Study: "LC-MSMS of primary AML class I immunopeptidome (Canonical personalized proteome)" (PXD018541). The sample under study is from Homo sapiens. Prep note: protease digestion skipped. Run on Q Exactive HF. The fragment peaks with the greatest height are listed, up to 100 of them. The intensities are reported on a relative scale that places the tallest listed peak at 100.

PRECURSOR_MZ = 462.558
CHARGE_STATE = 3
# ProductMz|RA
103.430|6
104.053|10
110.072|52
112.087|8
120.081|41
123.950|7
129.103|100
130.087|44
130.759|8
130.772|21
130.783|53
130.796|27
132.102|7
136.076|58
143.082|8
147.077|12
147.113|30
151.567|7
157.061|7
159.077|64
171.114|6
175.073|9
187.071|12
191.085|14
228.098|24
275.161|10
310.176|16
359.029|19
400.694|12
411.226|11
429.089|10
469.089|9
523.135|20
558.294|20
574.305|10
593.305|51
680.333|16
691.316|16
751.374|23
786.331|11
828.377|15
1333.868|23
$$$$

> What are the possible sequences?
DAYRQGHFTYK (confidence 99%)

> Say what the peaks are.
147.11 -> y1, 310.18 -> y2, 411.23 -> y3, 558.29 -> y4, 187.07 -> b2, 691.32 -> b6, 828.38 -> b7, 129.10 -> y1-H2O, 130.09 -> y1-NH3, 147.08 -> y2-NH3²⁺, 159.08 -> a2, 110.07 -> Imm-H, 112.09 -> Imm-R-NH3, 120.08 -> Imm-F, 136.08 -> Imm-Y

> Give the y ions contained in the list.
y1, y2, y3 and y4.